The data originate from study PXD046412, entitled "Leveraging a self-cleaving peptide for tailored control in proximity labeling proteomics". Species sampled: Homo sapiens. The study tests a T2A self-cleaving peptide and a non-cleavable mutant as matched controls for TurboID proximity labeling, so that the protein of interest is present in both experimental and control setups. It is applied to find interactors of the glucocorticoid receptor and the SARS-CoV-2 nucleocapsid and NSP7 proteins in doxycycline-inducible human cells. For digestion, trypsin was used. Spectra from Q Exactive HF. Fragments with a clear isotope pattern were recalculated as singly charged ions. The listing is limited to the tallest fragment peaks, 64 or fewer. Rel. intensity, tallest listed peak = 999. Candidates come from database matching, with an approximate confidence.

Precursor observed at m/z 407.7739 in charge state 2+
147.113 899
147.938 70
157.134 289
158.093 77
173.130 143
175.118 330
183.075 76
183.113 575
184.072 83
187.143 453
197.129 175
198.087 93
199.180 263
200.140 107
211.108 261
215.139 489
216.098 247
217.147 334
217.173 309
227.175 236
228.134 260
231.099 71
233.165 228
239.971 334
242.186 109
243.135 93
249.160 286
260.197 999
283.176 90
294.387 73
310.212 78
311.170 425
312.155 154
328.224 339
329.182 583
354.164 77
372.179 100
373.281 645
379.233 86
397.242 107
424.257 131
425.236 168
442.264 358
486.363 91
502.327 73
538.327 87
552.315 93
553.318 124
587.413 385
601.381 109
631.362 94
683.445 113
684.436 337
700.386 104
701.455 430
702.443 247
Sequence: LNTIIIK, 0.95
Mods: none; Molecular formula: C38H71N9O10; Calculated monoisotopic mass: 813.5324 Da; Explained intensity: 63%; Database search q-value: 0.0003; Neutral mass: 813.533 Da; Order not shown by the fragments: none
Annotated peaks: 147.113 is y1; 187.143 is int(TI-CO); 197.129 is int(TI-H2O); 198.087 is int(NT-H2O); 199.180 is int(II-CO); 200.140 is a2; 211.108 is b2-NH3; 215.139 is int(TI); 216.098 is int(NT); 227.175 is int(II); 228.134 is b2; 242.186 is y2-H2O; 260.197 is y2; 310.212 is int(TII-H2O); 311.170 is b3-H2O; 312.155 is b3-NH3; 328.224 is int(TII); 329.182 is b3; 373.281 is y3; 424.257 is b4-H2O; 425.236 is b4-NH3; 442.264 is b4; 486.363 is y4; 538.327 is b5-NH3; 587.413 is y5; 683.445 is y6-H2O; 701.455 is y6